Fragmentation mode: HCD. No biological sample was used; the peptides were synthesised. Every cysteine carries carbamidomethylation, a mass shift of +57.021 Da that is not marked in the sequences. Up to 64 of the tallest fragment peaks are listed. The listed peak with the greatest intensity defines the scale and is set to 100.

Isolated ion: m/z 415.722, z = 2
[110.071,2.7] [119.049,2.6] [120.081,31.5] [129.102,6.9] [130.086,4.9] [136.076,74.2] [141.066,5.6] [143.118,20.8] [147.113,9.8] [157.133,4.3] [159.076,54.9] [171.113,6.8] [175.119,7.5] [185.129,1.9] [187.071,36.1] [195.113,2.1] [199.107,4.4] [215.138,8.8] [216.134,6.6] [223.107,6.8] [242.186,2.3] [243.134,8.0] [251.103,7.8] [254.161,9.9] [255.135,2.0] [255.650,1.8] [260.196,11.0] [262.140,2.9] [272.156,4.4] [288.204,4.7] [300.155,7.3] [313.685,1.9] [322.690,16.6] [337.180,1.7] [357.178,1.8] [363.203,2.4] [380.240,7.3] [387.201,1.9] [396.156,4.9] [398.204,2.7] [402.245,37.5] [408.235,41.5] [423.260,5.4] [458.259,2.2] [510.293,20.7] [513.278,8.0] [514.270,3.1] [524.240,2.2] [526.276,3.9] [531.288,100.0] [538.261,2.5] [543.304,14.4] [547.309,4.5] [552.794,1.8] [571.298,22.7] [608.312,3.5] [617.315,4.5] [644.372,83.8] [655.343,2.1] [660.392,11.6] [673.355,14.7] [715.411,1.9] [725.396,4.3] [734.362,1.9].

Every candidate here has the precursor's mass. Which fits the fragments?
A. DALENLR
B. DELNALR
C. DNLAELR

Pick A, DALENLR.

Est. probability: 99%
Explained peaks:
internal AL-28	157.133
a2	159.076
y1	175.119
internal AL	185.129
b2	187.071
internal LE-28	215.138
internal LE	243.134
y2	288.204
b3	300.155
y5-18^2+	313.685
y5^2+	322.690
internal LEN	357.178
y3	402.245
y4-18	513.278
y4	531.288
y5	644.372
y6	715.411